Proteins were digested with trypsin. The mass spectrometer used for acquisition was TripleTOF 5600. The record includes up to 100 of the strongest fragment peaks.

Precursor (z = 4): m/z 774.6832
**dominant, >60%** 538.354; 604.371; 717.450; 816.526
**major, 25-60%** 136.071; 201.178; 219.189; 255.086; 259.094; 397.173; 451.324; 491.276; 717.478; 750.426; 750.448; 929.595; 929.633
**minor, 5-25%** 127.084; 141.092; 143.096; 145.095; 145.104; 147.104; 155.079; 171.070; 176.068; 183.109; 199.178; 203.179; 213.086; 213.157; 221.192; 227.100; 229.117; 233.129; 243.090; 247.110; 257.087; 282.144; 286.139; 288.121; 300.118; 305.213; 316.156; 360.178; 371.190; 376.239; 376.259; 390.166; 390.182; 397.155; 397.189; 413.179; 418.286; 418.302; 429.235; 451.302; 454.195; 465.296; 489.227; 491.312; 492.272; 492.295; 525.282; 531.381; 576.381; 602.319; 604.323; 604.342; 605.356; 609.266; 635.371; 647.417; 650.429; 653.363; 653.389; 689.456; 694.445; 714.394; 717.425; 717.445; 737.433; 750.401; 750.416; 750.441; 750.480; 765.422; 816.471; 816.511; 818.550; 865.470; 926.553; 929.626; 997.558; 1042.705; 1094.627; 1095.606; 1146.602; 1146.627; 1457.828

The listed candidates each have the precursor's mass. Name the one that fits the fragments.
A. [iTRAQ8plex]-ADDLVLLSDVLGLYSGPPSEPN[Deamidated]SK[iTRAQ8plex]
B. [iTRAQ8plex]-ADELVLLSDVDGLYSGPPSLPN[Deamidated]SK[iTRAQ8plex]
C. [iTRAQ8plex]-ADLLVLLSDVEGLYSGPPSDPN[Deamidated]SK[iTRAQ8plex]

Best fit: C

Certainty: confident, 99%
Ion assignments: whole tag = 305.21; b1 = 376.26; PPSD internal = 397.17; LLSD internal = 429.24; y1 = 451.32; b2 = 491.28; y7 2+ = 525.28; y2 = 538.35; a3 = 576.38; y9 2+ = 602.32; b3 = 604.37; y3-H2O = 635.37; y3 = 653.39; a4 = 689.46; b4 = 717.45; y4 = 750.43; b5 = 816.51; y5 = 865.47; b6 = 929.60; b7 = 1042.71; y8 = 1146.60